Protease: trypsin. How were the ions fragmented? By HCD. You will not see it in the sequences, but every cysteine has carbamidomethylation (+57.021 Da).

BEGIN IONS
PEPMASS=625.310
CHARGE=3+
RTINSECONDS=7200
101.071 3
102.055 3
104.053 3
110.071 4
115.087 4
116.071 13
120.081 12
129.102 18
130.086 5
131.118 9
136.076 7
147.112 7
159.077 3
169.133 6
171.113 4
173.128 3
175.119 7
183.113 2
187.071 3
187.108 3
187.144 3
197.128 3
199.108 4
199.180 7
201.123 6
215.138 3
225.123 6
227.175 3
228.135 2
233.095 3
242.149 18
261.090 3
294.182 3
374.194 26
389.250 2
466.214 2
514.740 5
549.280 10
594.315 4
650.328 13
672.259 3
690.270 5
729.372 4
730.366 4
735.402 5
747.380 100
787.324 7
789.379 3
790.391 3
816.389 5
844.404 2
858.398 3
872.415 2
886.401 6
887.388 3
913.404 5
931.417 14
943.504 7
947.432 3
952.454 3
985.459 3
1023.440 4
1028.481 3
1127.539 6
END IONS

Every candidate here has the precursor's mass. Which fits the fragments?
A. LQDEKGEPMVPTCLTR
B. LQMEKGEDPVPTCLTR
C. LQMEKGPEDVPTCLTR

Best fit: B

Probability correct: 99%
Peak labels: 175.119 is y1; 389.250 is y3; 549.280 is y4; 650.328 is y5; 747.380 is y6; 374.194 is y6(2+); 943.504 is y8; 242.149 is b2; 816.389 is b7; 931.417 is b8; 466.214 is b8(2+); 514.740 is b9(2+); 1127.539 is b10; 729.372 is y6-H2O; 225.123 is b2-NH3; 913.404 is b8-H2O; 159.077 is internal GE-CO; 169.133 is internal PV-CO; 171.113 is internal PT-CO; 187.071 is internal GE; 187.144 is internal LT-CO; 197.128 is internal PV; 199.108 is internal PT; 215.138 is internal LT; 233.095 is internal ME-CO; 261.090 is internal ME; 294.182 is internal PVP; 101.071 is Q immonium; 102.055 is E immonium; 104.053 is M immonium